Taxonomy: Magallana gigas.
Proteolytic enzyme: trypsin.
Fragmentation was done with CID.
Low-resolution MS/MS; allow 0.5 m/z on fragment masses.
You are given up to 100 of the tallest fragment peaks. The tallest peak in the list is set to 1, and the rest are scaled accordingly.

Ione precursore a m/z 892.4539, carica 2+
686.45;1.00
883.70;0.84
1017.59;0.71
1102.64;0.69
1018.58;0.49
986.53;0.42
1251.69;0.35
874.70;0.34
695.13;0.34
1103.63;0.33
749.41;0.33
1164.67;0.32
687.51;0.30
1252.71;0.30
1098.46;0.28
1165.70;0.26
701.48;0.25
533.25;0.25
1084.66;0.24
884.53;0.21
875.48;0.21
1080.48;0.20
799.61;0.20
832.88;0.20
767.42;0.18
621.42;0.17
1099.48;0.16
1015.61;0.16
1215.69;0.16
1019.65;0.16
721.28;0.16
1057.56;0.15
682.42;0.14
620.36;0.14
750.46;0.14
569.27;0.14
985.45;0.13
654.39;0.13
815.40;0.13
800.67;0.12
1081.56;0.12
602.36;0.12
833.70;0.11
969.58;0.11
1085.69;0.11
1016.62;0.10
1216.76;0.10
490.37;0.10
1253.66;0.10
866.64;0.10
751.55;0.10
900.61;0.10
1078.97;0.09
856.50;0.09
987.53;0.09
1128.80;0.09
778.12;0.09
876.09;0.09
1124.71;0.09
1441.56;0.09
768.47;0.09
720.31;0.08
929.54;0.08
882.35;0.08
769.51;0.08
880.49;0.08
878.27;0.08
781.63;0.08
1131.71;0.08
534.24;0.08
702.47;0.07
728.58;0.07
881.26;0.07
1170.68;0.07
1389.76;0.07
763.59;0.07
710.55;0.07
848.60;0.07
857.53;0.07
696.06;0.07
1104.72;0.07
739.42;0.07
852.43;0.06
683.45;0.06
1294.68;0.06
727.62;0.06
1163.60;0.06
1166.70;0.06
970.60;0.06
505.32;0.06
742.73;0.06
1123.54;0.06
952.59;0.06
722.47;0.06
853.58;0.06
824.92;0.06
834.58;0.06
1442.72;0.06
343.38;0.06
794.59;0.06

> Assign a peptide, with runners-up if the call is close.
  [Gln->pyro-Glu]-QNGIHSFPSLVMFPAR	near certain

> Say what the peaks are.
343.38 -> y3, 490.37 -> y4, 505.32 -> a5, 533.25 -> b5, 534.24 -> b5 isotope, 602.36 -> b6-H2O, 620.36 -> b6, 621.42 -> y5, 695.13 -> y12++, 720.31 -> y6, 739.42 -> a7, 749.41 -> b7-H2O, 750.46 -> b7-H2O isotope, 767.42 -> b7, 768.47 -> b7 isotope, 815.40 -> y7-H2O, 883.70 -> parent-H2O++, 1017.59 -> y9, 1018.58 -> y9 isotope, 1163.60 -> b11, 1164.67 -> y10, 1165.70 -> y10 isotope, 1251.69 -> y11, 1252.71 -> y11 isotope, 1294.68 -> b12